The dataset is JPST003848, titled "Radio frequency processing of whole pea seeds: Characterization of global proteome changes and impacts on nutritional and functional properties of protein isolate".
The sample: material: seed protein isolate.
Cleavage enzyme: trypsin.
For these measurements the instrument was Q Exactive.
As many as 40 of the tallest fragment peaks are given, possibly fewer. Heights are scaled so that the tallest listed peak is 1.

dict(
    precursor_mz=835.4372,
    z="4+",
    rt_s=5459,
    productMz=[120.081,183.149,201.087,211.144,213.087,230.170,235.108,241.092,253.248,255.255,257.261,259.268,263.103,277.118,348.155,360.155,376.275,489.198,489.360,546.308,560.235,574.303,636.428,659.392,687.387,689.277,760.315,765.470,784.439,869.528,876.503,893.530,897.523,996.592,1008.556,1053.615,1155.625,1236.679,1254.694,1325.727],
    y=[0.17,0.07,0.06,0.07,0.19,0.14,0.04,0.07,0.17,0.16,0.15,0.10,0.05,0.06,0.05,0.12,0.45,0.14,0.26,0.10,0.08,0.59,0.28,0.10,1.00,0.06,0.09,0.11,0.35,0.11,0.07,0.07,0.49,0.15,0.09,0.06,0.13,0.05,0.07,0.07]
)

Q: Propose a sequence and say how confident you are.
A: (+229.16)-ASGELPLVGNSAPDFEAEAVFDQEFIK(+229.16), probability 0.99

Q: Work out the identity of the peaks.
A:
ion	m/z
F immonium	120.081
LP-28 internal	183.149
EA internal	201.087
LP internal	211.144
PD internal	213.087
intact tag	230.170
DF-28 internal	235.108
DF internal	263.103
FE internal	277.118
FEA internal	348.155
PDF internal	360.155
y1	376.275
PDFE internal	489.198
y2	489.360
a4	546.308
PDFEA internal	560.235
b4	574.303
y3	636.428
a5	659.392
b5	687.387
PDFEAE internal	689.277
y4	765.470
b6	784.439
a7	869.528
y5-17	876.503
y5	893.530
b7	897.523
b8	996.592
y6	1008.556
b9	1053.615
y7	1155.625
b11-18	1236.679
b11	1254.694
b12	1325.727